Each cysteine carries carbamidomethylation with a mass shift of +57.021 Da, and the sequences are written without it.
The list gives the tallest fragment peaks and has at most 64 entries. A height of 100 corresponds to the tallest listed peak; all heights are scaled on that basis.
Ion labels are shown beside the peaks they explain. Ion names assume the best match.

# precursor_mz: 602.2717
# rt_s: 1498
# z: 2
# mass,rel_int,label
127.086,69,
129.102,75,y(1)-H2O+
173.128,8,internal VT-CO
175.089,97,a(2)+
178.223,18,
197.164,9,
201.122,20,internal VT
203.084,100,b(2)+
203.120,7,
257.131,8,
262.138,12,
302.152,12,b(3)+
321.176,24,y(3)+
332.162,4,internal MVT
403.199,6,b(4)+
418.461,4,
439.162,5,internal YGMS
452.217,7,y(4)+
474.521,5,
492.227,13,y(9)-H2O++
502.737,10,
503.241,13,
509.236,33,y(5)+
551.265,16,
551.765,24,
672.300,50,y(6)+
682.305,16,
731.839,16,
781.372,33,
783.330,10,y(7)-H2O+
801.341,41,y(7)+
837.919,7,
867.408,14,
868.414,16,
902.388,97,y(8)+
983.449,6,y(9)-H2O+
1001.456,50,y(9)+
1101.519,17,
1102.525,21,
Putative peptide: AMVTEYGMSSK, probability 0.99
Modified residues: none | Calculated monoisotopic mass: 1202.5311 Da | Intensity explained: 66% | Bond coverage: 7 of 10 | From protein: ATP-dependent zinc metalloprotease FtsH (ftsH, I7GG40) | Stretches of unproven order: A1-M2, S9-K11

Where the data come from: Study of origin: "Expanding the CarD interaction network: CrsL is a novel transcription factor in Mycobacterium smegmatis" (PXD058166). Organism: Mycolicibacterium smegmatis. Anti-FLAG M2 resin immunoprecipitation from lysates, elution with 3x FLAG peptide, tryptic digestion; nanoLC on Acclaim PepMap100 50 cm column coupled to Orbitrap Fusion Lumos, label-free. Recorded for this sample: material: cells; genotype: wild type (untagged); time: stationary phase (24 h); medium: Middlebrook 7H9 with 0.2% glycerol and 0.05% Tween 80; extract: anti-FLAG immunoprecipitation eluate. Digested with trypsin. Measured on Orbitrap Fusion Lumos (HCD).